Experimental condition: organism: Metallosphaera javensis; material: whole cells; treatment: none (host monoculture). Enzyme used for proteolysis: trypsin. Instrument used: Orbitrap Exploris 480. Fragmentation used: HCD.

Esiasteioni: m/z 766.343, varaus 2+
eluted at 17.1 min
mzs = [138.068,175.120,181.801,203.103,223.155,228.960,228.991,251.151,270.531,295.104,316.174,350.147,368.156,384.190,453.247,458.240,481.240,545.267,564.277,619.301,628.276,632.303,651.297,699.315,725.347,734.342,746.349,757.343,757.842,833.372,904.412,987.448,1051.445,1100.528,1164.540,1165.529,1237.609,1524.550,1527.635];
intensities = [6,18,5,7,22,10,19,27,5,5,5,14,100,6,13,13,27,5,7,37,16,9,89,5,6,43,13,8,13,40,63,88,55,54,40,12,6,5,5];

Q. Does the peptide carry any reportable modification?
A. Yes, the peptide bears oxidation on M5.

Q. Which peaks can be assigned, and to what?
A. y(1) 175.12; y(4) 458.24; y(5) 545.27; y(6) 632.30; y(7) 746.35; y(8) 833.37; y(9) 904.41; y(10) 1051.45; y(11) 1164.54; y(12)(2+) 651.30; b(3) 368.16; b(4) 481.24; b(5) 628.28; b(6) 699.32; y(3)-NH3 384.19; y(10)-CH4SO 987.45; y(11)-CH4SO 1100.53; y(12)-CH4SO(2+) 619.30; b(3)-H2O 350.15; b(5)-CH4SO 564.28; a(2) 203.10; a(4) 453.25; prec-CH4SO(2+) 734.34; prec-H2O(2+) 757.34; prec-NH3(2+) 757.84; int(HL-CO) 223.16; int(HL) 251.15

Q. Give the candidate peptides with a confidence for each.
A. TEHLM[Oxidation]ASNSSGPER, probability 99%

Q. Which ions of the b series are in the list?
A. b3, b4, b5 and b6.

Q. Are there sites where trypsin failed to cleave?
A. Zero.